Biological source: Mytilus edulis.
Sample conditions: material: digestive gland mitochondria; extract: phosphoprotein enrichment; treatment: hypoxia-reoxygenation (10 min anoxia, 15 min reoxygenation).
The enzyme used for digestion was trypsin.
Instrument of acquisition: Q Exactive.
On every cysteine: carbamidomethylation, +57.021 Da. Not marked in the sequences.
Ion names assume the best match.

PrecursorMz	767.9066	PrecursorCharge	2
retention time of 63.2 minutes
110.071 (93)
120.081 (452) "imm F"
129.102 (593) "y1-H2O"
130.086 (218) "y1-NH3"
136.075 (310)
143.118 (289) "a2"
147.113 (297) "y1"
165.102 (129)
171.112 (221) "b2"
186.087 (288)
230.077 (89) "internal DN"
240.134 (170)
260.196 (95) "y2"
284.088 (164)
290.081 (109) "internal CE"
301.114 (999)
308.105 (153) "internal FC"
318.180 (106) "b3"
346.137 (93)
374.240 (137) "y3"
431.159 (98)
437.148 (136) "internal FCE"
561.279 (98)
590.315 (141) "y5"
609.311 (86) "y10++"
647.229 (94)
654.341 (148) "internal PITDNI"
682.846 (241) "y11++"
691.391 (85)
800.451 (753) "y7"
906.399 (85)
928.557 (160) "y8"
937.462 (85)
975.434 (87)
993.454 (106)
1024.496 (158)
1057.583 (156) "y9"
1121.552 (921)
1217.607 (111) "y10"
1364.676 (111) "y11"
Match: AVFCEKPITDNIK
Estimated probability: 0.90
Elemental formula: C68H111N17O21S
Calculated mass: 1533.7861 Da
Mass error: +8.2 ppm
Explained intensity: 54%
Cleavages seen: 9 of 12
Protein: IolG (MEDL_61643, A0A8S3V0P9)
Organism: Mytilus edulis
Observed mass: 1533.799 Da